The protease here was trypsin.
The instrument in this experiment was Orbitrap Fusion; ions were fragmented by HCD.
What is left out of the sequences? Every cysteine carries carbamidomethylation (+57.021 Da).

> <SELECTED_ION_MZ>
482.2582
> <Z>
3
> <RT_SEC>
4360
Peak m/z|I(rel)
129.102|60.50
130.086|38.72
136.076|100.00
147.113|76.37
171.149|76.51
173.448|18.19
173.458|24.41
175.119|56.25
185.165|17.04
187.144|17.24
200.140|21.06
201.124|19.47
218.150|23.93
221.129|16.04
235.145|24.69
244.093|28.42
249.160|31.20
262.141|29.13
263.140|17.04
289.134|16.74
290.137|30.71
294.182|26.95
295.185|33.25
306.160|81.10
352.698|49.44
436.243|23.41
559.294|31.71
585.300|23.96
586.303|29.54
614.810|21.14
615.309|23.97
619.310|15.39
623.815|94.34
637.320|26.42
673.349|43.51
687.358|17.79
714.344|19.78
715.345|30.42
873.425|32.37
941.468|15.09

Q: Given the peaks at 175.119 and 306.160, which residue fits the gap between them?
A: Here the gap is 131.041, a match for methionine (M) with its residue mass of 131.040.

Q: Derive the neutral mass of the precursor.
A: Using (m/z − 1.00728) × 3, the mass is 1443.753 Da.

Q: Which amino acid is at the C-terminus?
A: Arginine [R].

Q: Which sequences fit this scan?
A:
1. VVENIADRLEMR, probability 99%

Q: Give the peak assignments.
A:
* 175.119 = y1
* 306.160 = y2
* 352.698 = y5^2
* 559.294 = y9^2
* 623.815 = y10^2
* 673.349 = y11^2
* 289.134 = y2-17
* 687.358 = y5-17
* 873.425 = y7-17
* 614.810 = y10-18^2
* 171.149 = a2
* 615.309 = y10-18^2 isotope

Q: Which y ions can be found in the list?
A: y1, y2, y5, y9, y10 and y11.